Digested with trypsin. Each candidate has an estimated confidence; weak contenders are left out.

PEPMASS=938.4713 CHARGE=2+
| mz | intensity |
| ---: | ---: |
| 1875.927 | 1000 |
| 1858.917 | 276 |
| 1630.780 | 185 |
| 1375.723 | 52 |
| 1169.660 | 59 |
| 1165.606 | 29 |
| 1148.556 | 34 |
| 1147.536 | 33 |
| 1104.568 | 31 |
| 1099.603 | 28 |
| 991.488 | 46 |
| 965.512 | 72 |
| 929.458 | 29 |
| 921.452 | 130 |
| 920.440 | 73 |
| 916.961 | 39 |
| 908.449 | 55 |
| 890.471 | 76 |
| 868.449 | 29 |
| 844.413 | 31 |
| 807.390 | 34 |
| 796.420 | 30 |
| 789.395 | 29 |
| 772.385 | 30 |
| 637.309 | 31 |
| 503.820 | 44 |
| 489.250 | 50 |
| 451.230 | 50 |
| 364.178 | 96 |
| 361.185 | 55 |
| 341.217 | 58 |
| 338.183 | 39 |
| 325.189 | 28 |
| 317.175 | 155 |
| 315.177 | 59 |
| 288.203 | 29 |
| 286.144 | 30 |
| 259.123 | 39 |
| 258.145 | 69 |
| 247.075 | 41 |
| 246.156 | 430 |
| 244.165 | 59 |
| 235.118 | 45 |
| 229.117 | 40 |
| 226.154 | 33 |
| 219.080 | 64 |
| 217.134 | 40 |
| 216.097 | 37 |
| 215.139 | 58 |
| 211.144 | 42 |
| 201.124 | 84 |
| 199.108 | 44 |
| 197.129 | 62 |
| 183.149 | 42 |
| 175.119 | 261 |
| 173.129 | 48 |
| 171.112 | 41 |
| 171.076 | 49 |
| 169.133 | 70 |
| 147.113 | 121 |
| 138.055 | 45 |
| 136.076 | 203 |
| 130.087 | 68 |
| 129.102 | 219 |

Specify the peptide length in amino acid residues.
The peptide has 15 residues.

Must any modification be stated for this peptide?
No modifications to list.

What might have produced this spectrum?
1) RETFTHLTTWLEDAR - 99%

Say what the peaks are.
y1 = 175.119, y2 = 246.156, y3 = 361.185, b10^2 = 637.309, b6 = 772.385, y6 = 789.395, b13-NH3^2 = 807.390, precursor-H2O^2 = 929.458, y8 = 991.488, y9 = 1104.568, b13 = 1630.780, precursor = 1875.927

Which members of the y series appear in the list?
y1, y2, y3, y6, y8 and y9.

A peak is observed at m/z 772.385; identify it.
At m/z 772.385: b6, corresponding to the first 6 residues (RETFTH), charge 1+.